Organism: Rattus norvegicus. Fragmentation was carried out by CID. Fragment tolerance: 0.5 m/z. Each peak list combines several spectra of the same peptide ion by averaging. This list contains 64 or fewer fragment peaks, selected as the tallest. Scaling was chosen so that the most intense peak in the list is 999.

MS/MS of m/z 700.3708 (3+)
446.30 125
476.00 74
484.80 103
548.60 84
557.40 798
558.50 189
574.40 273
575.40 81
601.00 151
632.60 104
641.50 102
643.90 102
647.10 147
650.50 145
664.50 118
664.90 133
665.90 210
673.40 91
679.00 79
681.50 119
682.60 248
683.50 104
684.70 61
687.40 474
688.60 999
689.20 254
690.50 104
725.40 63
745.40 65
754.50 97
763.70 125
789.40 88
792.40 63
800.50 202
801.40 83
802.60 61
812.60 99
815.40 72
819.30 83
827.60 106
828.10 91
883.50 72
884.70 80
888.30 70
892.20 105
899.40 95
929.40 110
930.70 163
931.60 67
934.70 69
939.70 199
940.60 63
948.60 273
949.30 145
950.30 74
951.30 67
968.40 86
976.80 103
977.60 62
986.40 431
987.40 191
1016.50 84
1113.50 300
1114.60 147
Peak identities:
mz,ion
446.30,y4
574.40,y5 +Q
687.40,y6 +L
800.50,y7 +I
929.40,y8 +E
1016.50,y9 +S
1113.50,y10 +P
557.40,y10++
601.00,y11++ +S
725.40,b9
812.60,b10 +S
899.40,b11 +S
986.40,b12 +S
650.50,b15++ +PSE
763.70,b17++ +IL
827.60,b18++ +Q
892.20,b19++ +E
948.60,b20++ +L
679.00,y13-H2O++
792.40,y16-H2O++
641.50,b15-H2O++
575.40,y5 iso1
987.40,b12 iso1
1114.60,y10 iso1
Proposed sequence: AKGPGSGGLSSSPSEILQELGK
Probability: 0.99
Calculated mass: 2098.0906 Da
Matched intensity: 47%
Residues the ladder does not order: A1-L9, G21-K22